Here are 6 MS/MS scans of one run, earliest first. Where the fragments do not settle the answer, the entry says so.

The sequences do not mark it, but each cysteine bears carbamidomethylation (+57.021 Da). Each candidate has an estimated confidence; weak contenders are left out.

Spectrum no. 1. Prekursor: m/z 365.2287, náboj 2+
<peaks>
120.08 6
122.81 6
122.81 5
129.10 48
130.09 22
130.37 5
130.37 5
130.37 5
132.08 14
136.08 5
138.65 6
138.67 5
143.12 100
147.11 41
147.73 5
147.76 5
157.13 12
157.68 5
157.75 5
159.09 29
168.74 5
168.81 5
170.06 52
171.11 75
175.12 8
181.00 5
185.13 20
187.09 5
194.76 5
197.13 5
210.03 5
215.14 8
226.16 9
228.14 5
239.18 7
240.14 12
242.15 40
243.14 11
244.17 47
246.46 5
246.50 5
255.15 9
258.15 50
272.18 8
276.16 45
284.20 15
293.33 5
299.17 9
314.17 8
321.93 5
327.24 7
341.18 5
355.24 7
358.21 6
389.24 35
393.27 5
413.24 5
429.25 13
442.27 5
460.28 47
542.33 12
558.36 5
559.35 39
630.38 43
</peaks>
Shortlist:
- VAVALEK, 95%
Modified residues: none
Calculated mass: 728.4432 Da
Precursor mass error: -0.5 ppm
Bonds covered: 6 of 6
Protein match: Putative oxygen sensitive ribonucleoside triphosphate reductase NrdD (nrdD, Q1PZG5)
Explained peaks:
ion	m/z
y1-H2O	129.10
y1-NH3	130.09
a2	143.12
y1	147.11
int. AL-CO	157.13
b2	171.11
int. AL	185.13
int. LE-CO	215.14
int. AVA	242.15
int. LE	243.14
y2-H2O	258.15
y2	276.16
int. VAL	284.20
int. ALE	314.17
int. AVAL	355.24
y3	389.24
int. VALE	413.24
y4-H2O	442.27
y4	460.28
y5	559.35
y6	630.38

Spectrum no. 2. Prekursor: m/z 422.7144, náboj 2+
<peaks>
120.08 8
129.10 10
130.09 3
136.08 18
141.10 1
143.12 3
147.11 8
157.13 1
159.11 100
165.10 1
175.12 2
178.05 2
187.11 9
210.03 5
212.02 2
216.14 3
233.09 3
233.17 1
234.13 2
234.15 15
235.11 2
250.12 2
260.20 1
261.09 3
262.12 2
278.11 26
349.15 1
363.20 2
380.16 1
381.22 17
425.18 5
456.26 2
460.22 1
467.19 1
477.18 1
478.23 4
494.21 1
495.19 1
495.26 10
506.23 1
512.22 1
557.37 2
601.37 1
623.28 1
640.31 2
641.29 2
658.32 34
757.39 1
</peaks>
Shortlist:
- SVYNFSK, 98%
Modified residues: none
Calculated mass: 843.4127 Da
Precursor mass error: +1.9 ppm
Bonds covered: 6 of 6
Protein match: 3-oxoacyl-[acyl-carrier-protein] reductase (fabG, Q1Q325)
Explained peaks:
ion	m/z
imm F	120.08
y1-H2O	129.10
y1-NH3	130.09
imm Y	136.08
y1	147.11
a2	159.11
b2	187.11
y2-H2O	216.14
int. NF-CO	234.13
y2	234.15
int. FS	235.11
int. YN-CO	250.12
int. NF	262.12
int. YN	278.11
int. NFS	349.15
y3-H2O	363.20
y3	381.22
int. YNF	425.18
y4-NH3	478.23
y4	495.26
int. YNFS	512.22
y5-H2O	640.31
y5-NH3	641.29
y5	658.32
y6	757.39

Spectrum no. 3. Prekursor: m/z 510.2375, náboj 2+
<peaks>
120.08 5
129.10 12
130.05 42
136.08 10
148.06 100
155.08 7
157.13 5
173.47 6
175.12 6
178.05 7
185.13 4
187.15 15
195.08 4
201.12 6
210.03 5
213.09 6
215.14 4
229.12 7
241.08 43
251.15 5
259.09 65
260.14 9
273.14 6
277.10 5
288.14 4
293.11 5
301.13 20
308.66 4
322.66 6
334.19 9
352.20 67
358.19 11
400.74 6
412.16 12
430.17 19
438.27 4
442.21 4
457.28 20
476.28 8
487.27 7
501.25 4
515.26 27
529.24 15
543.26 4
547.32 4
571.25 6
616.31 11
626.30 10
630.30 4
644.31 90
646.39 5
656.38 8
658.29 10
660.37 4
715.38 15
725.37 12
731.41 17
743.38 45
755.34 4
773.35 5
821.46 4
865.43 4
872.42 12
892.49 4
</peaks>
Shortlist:
- TLHYEVEE, 90%
Modified residues: none
Calculated mass: 1018.4607 Da
Precursor mass error: -0.3 ppm
Bonds covered: 6 of 7
Protein match: Putative dolichyl-phosphate beta-D-mannosyltransferase (KsCSTR_15560, Q1Q1N1)
Explained peaks:
ion	m/z
y1-H2O	130.05
imm Y	136.08
y1	148.06
a2	187.15
int. EV-CO	201.12
b2	215.14
int. EV	229.12
int. LH	251.15
y2-H2O	259.09
int. HY-CO	273.14
y2	277.10
int. YE	293.11
int. HY	301.13
b5++	322.66
b3-H2O	334.19
b3	352.20
int. HYE-H2O	412.16
int. HYE	430.17
a4	487.27
b4	515.26
int. HYEV	529.24
int. LHYE	543.26
a5	616.31
b5-H2O	626.30
b5	644.31
a6	715.38
b6-H2O	725.37
b6	743.38
b7	872.42

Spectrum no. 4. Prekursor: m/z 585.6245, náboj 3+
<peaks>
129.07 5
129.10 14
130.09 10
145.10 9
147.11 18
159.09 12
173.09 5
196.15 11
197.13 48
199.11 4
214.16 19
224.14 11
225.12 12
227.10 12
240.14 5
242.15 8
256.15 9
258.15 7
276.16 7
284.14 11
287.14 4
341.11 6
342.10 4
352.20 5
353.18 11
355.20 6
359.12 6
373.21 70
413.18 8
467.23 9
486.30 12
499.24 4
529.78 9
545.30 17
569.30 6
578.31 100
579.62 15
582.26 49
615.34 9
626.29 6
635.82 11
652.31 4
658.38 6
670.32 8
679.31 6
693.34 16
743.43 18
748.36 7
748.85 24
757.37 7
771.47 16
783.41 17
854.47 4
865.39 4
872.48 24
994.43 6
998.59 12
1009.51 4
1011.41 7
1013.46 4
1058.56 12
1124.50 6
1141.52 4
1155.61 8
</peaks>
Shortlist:
- QLQDDPWEKEIPEK, 99%
Modified residues: none
Calculated mass: 1753.8523 Da
Precursor mass error: -0.3 ppm
Bonds covered: 12 of 13
Explained peaks:
ion	m/z
y1-H2O	129.10
y1-NH3	130.09
y1	147.11
imm W	159.09
int. PE-CO	199.11
a2	214.16
b2-H2O	224.14
b2-NH3	225.12
int. PE	227.10
b2	242.15
int. PW-CO	256.15
y2-H2O	258.15
y2	276.16
int. PW	284.14
b3-H2O	352.20
b3-NH3	353.18
y3-H2O	355.20
int. QDD	359.12
y3	373.21
int. PWE	413.18
b4-H2O	467.23
y4	486.30
y8++	529.78
y9-H2O++	569.30
y9++	578.31
p-H2O+++	579.62
b5-H2O	582.26
y5	615.34
b10-H2O++	626.29
y10++	635.82
int. PWEKE	670.32
b6-H2O	679.31
y11++	693.34
y6	743.43
y12-H2O++	748.36
y12-NH3++	748.85
y12++	757.37
int. PWEKEI	783.41
y7-H2O	854.47
b7-H2O	865.39
y7	872.48
b8-H2O	994.43
y8	1058.56
y9	1155.61

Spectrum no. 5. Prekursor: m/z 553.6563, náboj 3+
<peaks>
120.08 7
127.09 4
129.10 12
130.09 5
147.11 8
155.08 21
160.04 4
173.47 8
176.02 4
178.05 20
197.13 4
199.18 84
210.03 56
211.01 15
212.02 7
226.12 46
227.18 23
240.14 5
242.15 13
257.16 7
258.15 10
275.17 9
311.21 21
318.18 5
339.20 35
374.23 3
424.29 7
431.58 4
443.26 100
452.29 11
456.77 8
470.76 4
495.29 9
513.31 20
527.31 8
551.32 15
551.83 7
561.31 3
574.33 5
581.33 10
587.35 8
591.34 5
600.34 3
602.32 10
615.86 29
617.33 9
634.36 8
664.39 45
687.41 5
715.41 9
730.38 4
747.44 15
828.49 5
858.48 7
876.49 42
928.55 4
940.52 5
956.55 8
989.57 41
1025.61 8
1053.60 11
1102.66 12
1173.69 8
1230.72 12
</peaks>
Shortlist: unassigned

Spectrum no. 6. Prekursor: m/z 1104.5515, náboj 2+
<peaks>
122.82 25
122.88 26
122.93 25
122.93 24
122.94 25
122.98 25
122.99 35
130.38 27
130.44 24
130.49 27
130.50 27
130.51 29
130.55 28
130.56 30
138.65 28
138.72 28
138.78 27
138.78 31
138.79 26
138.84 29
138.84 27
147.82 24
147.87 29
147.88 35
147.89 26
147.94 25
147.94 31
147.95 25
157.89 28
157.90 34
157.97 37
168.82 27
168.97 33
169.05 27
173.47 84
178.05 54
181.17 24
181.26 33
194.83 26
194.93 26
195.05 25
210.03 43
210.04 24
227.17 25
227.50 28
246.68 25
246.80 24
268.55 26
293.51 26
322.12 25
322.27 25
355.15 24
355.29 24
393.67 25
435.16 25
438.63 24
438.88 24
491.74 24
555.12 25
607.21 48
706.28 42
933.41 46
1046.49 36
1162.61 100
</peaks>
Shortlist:
- (pyro)-QGHEGDVLNIPISDFELSVR, 90%
Modified residues: cyclisation to pyroglutamate on the N-terminus
Calculated mass: 2207.0859 Da
Precursor mass error: +1.2 ppm
Bonds covered: 5 of 19
Protein match: RNA polymerase alpha subunit C-terminal domain-containing protein (KsCSTR_05280, Q1Q053)
Explained peaks:
ion	m/z
b4	435.16
b6	607.21
b7	706.28
b9	933.41
b10	1046.49
y10	1162.61

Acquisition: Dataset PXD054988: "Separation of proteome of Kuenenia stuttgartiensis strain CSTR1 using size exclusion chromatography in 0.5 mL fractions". The sample under study is from Candidatus Kuenenia stuttgartensis. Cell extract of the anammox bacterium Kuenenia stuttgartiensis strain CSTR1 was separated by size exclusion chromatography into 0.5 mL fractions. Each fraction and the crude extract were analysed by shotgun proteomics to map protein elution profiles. Conditions of this sample: run type: fraction series; strain: CSTR1; material: cell extract; extract: size exclusion fraction F4 (0.5 mL); fraction: F4. Protease for the digest: trypsin. The instrument in this experiment was Orbitrap Fusion; ions were fragmented by HCD.